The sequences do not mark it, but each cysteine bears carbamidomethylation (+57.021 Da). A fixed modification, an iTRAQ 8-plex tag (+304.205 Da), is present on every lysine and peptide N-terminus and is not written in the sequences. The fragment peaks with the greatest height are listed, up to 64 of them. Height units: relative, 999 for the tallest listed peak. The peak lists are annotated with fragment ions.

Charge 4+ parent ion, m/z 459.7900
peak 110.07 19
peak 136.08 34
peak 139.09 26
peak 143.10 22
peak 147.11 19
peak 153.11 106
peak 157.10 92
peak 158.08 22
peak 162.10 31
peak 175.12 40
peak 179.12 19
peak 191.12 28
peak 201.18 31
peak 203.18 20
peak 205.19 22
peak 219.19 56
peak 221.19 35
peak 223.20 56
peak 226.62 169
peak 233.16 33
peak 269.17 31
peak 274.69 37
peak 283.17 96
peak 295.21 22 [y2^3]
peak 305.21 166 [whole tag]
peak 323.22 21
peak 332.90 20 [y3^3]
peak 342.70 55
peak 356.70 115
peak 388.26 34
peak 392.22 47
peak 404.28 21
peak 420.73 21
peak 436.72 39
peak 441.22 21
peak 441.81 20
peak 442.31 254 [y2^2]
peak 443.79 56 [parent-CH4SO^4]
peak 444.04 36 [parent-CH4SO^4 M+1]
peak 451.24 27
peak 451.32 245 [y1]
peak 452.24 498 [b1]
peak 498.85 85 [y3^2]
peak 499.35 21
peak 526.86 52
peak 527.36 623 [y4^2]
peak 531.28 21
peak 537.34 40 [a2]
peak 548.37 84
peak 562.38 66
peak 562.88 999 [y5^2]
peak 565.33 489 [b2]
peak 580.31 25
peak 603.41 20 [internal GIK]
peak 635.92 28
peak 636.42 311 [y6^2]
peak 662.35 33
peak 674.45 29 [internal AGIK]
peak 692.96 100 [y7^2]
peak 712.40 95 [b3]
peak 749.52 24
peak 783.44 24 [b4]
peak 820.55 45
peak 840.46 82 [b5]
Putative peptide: M(ox)IFAGIKK (confidence 50%); else M(ox)IFAGLKK (confidence 50%)
I/L variants: identical fragment masses.
Observed mass: 1835.131 Da

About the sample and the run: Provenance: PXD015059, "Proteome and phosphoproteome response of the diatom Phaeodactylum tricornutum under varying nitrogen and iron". Species: Phaeodactylum tricornutum. Sample conditions: material: cells. The proteins underwent trypsin digestion. Mass spectrometer: LTQ Orbitrap Velos.